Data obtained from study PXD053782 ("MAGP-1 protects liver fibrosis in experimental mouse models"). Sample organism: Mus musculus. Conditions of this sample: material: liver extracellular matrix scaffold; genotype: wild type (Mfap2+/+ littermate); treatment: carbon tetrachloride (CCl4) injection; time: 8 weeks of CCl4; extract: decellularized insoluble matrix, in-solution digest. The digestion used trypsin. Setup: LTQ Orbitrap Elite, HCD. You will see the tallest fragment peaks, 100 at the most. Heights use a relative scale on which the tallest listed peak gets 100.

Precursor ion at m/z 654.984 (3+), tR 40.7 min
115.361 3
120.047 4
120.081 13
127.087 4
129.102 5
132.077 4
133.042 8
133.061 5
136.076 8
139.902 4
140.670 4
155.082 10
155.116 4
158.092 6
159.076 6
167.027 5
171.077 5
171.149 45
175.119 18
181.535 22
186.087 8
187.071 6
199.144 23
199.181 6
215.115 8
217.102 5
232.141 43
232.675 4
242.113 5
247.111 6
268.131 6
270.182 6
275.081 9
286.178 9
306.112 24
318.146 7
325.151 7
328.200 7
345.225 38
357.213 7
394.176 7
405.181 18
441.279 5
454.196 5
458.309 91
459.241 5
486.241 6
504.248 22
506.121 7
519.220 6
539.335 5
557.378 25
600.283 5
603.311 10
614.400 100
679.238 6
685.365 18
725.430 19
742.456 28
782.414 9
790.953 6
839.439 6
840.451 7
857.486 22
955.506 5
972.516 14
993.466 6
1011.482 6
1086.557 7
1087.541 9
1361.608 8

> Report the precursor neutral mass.
It is 1961.930 Da, since (m/z − 1.00728) × 3 gives that value.

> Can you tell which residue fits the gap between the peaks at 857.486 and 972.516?
That is a gap of 115.030, so it matches aspartate (D) (residue mass 115.027).

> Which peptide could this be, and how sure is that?
VVSAM(ox)VNC(cam)NDDQGVLLGR (prob. 0.99)

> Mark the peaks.
133.04 imm C(cam), 158.09 y1-NH3, 159.08 internal SA, 171.15 a2, 175.12 y1, 186.09 internal QG, 199.14 b2, 215.12 y2-NH3, 232.14 y2, 247.11 internal M(ox)V, 270.18 internal GVL, 275.08 internal NC(cam), 286.18 b3, 306.11 internal SAM(ox), 318.15 internal AM(ox)V, 328.20 y3-NH3, 345.23 y3, 357.21 b4, 405.18 internal VSAM(ox), 441.28 y4-NH3, 458.31 y4, 486.24 b5-H2O, 504.25 b5, 557.38 y5, 603.31 b6, 614.40 y6, 725.43 y7-NH3, 742.46 y7, 840.45 y8-NH3, 857.49 y8, 972.52 y9, 1086.56 y10

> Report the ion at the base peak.
m/z 614.400 is identified as y6, representing the last 6 residues (GVLLGR), charge 1+.

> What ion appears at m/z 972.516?
The signal at m/z 972.516 is annotated y9: the last 9 residues (DDQGVLLGR), charge 1+.